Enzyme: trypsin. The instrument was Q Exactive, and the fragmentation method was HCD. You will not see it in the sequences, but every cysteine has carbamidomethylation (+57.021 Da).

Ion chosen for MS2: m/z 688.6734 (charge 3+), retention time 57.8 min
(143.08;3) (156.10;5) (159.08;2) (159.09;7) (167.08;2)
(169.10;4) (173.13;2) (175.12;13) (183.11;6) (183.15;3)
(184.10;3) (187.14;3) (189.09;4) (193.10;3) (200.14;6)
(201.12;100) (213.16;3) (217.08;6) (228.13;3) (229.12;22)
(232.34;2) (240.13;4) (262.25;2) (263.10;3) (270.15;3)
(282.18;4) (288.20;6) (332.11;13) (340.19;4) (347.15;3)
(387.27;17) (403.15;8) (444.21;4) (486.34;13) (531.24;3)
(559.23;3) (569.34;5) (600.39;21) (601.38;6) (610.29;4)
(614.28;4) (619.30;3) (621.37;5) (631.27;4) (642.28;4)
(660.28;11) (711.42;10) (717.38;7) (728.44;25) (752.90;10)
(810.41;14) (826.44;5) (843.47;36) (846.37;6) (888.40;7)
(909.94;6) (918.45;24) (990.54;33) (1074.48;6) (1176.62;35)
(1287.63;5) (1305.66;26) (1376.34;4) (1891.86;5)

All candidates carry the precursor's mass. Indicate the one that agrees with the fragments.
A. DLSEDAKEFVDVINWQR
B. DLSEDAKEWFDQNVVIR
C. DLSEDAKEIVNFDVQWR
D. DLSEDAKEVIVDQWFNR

Choose B, DLSEDAKEWFDQNVVIR. Matched fragment ions of the b and y series: 10 for A, 17 for B, 10 for C and 10 for D.

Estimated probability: 99%
Fragment annotation:
201.12 → a(2)
843.47 → y(7)
1176.62 → y(9)
990.54 → y(8)
1305.66 → y(10)
728.44 → y(6)
918.45 → y(15)(2+)
229.12 → b(2)
600.39 → y(5)
387.27 → y(3)
810.41 → y(13)(2+)
332.11 → int SED
486.34 → y(4)
175.12 → y(1)
660.28 → b(11)-NH3(2+)
752.90 → y(12)(2+)
711.42 → y(6)-NH3
403.15 → int SEDA
888.40 → b(8)
159.09 → imm W
717.38 → y(11)(2+)
200.14 → int AK
288.20 → y(2)
217.08 → int SE
909.94 → y(15)-NH3(2+)
1074.48 → b(9)
826.44 → y(7)-NH3
189.09 → int SE-CO
213.16 → int VI
263.10 → int FD